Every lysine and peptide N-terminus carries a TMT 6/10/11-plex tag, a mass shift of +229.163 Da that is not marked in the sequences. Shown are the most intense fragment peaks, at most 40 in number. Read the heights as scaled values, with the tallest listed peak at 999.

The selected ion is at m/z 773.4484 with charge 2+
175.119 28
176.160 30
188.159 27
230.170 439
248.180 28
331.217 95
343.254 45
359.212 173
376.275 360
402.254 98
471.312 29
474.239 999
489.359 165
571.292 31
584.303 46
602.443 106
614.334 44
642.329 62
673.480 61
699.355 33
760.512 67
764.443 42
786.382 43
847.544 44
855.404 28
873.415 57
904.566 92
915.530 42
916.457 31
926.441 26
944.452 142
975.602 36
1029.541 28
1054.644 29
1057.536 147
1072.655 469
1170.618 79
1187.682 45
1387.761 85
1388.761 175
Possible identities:
1) EDPAGSSALIK (0.99)
PTMs: only the fixed ones
Calculated mass: 1544.8816 Da
Precursor error: +0.4 ppm
Matched intensity: 86%
Backbone bonds with an ion: 10 of 10
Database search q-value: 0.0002
Measured neutral mass: 1544.882 Da
Order not fixed by the main ion series: none
Peak labels: 230.170: intact tag, 331.217: a1, 359.212: b1, 376.275: y1, 474.239: b2, 489.359: y2, 571.292: b3, 602.443: y3, 614.334: a4, 642.329: b4, 673.480: y4, 699.355: b5, 760.512: y5, 764.443: parent-H2O++, 786.382: b6, 847.544: y6, 855.404: b7-H2O, 873.415: b7, 904.566: y7, 916.457: a8, 926.441: b8-H2O, 944.452: b8, 975.602: y8, 1029.541: a9, 1054.644: y9-H2O, 1057.536: b9, 1072.655: y9, 1170.618: b10, 1187.682: y10

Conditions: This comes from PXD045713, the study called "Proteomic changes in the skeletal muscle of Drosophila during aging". Organism of origin: Drosophila melanogaster. Sample details: run type: fraction series; strain: w1118; material: thorax (skeletal muscle), male; mixed conditions: age 1 week and 8 weeks; fraction: 9. Digest: trypsin. The peptide ions were fragmented by HCD; the mass spectrometer was Orbitrap Fusion.